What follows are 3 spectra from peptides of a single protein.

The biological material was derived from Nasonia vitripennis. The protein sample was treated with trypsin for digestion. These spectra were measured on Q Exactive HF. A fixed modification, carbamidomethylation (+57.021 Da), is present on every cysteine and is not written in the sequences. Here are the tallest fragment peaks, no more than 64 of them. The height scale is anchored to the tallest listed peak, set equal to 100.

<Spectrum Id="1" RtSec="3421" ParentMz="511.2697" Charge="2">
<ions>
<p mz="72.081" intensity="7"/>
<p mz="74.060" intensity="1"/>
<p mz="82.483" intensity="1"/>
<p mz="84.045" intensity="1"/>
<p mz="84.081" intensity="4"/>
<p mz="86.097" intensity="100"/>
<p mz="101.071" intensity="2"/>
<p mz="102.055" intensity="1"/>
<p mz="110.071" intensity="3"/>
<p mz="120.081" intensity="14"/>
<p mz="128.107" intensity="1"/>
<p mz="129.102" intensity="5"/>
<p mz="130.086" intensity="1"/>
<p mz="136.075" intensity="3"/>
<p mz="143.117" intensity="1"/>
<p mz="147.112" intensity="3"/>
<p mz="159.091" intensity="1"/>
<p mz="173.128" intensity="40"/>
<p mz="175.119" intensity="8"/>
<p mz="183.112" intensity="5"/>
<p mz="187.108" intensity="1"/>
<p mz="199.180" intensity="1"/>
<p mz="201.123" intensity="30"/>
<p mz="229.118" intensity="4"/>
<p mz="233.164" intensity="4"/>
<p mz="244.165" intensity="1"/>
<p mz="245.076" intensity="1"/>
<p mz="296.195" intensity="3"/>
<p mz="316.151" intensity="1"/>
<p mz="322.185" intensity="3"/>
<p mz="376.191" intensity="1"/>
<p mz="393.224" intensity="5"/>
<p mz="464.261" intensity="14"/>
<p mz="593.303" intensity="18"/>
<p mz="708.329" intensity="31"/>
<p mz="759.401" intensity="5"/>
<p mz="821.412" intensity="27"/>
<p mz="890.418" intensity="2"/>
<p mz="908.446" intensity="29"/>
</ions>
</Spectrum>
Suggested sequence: ISLDEAAFR
Confidence: confident, 99%
Ions assigned: 175.119 (y(1)) | 322.185 (y(2)) | 393.224 (y(3)) | 464.261 (y(4)) | 593.303 (y(5)) | 708.329 (y(6)) | 821.412 (y(7)) | 908.446 (y(8)) | 201.123 (b(2)) | 183.112 (b(2)-H2O) | 296.195 (b(3)-H2O) | 173.128 (a(2)) | 229.118 (internal LD) | 245.076 (internal DE) | 316.151 (internal SLD) | 84.045 (imm. E-H2O) | 86.097 (imm. L/I) | 102.055 (imm. E) | 120.081 (imm. F)

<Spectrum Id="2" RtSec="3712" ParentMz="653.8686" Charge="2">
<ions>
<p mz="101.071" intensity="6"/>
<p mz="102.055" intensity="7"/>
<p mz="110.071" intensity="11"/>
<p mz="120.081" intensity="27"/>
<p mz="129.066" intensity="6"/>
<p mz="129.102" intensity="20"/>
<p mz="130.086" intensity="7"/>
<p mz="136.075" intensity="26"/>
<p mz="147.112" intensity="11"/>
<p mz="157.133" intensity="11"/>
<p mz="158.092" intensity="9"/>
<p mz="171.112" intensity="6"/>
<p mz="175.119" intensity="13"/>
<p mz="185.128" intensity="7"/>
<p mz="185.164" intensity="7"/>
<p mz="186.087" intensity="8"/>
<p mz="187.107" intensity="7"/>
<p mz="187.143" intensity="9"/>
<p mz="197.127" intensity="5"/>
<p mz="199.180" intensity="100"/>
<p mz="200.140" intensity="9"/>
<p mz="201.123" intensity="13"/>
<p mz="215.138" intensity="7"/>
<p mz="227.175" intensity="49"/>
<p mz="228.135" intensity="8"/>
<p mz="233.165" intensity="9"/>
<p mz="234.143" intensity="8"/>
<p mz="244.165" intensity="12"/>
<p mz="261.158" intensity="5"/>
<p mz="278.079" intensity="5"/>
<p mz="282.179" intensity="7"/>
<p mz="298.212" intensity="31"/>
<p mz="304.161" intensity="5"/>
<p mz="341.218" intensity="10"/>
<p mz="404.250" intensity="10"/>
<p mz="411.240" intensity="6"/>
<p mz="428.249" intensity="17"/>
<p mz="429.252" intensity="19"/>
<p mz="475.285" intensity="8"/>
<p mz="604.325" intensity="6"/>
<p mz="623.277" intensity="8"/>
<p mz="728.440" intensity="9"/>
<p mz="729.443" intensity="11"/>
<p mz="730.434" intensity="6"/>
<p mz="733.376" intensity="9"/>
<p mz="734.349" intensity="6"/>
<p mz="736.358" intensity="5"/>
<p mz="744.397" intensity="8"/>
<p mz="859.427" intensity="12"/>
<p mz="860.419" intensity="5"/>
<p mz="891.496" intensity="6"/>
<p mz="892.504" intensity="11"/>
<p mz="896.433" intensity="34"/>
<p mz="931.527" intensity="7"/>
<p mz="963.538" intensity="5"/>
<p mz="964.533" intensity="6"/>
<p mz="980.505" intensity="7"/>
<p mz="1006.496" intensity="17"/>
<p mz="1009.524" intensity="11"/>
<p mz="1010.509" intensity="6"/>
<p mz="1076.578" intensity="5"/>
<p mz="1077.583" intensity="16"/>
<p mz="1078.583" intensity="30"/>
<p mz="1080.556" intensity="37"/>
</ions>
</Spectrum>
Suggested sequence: LIAIYEEAGISK
Confidence: confident, 99%
Ions assigned: 147.112 (y(1)) | 234.143 (y(2)) | 404.250 (y(4)) | 475.285 (y(5)) | 604.325 (y(6)) | 733.376 (y(7)) | 896.433 (y(8)) | 1009.524 (y(9)) | 1080.556 (y(10)) | 227.175 (b(2)) | 298.212 (b(3)) | 129.102 (y(1)-H2O) | 130.086 (y(1)-NH3) | 199.180 (a(2)) | 101.071 (internal AG-CO) | 129.066 (internal AG) | 157.133 (internal IA-CO) | 171.112 (internal GI) | 185.128 (internal IA) | 201.123 (internal IS) | 102.055 (imm. E) | 136.075 (imm. Y)

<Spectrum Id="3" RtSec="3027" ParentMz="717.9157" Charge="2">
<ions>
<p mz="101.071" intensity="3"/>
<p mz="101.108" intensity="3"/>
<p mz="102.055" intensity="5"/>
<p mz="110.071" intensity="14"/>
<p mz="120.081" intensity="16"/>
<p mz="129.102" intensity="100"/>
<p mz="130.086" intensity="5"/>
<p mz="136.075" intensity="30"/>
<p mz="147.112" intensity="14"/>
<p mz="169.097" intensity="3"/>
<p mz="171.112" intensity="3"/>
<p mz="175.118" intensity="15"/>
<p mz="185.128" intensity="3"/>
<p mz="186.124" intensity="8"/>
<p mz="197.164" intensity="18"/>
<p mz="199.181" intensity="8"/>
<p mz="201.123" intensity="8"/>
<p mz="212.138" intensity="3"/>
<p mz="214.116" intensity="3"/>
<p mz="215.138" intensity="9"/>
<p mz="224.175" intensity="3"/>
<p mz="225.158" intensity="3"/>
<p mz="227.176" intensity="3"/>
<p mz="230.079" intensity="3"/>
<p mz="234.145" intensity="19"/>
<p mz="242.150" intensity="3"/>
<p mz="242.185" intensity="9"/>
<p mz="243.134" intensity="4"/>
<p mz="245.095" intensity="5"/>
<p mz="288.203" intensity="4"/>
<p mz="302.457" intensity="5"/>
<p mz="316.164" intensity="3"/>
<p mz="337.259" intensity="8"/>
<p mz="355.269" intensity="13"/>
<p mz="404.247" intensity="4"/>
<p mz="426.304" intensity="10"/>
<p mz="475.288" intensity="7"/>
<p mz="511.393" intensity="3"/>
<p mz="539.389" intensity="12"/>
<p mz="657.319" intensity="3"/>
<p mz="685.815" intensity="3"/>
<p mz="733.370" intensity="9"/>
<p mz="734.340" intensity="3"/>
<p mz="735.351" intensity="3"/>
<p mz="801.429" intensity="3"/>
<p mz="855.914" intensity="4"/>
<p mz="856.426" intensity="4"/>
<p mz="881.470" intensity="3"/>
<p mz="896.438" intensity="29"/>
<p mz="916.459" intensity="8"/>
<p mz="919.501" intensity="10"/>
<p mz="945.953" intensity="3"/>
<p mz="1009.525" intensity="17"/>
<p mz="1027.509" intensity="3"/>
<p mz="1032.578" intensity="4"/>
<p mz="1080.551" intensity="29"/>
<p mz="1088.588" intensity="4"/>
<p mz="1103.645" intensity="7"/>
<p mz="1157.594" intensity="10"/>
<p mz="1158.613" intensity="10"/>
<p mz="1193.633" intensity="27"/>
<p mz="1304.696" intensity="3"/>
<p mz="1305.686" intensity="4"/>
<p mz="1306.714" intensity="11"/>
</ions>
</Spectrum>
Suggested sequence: KLIAIYEEAGISK
Confidence: confident, 99%
Ions assigned: 147.112 (y(1)) | 234.145 (y(2)) | 404.247 (y(4)) | 475.288 (y(5)) | 733.370 (y(7)) | 896.438 (y(8)) | 1009.525 (y(9)) | 1080.551 (y(10)) | 1193.633 (y(11)) | 1306.714 (y(12)) | 242.185 (b(2)) | 355.269 (b(3)) | 426.304 (b(4)) | 539.389 (b(5)) | 1088.588 (b(10)) | 129.102 (y(1)-H2O) | 130.086 (y(1)-NH3) | 224.175 (b(2)-H2O) | 225.158 (b(2)-NH3) | 337.259 (b(3)-H2O) | 101.108 (a(1)) | 511.393 (a(5)) | 171.112 (internal GI) | 185.128 (internal IA) | 199.181 (internal LI-CO) | 201.123 (internal IS) | 227.176 (internal LI) | 242.150 (internal AGI) | 102.055 (imm. E) | 136.075 (imm. Y)

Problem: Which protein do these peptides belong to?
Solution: Transaldolase (100115508, A0A7M7H4K4).

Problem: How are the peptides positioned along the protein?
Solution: KLIAIYEEAGISK (124-136), LIAIYEEAGISK (125-136), ISLDEAAFR (315-323).

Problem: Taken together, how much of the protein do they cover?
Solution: Coverage = 22/360 residues = 6%.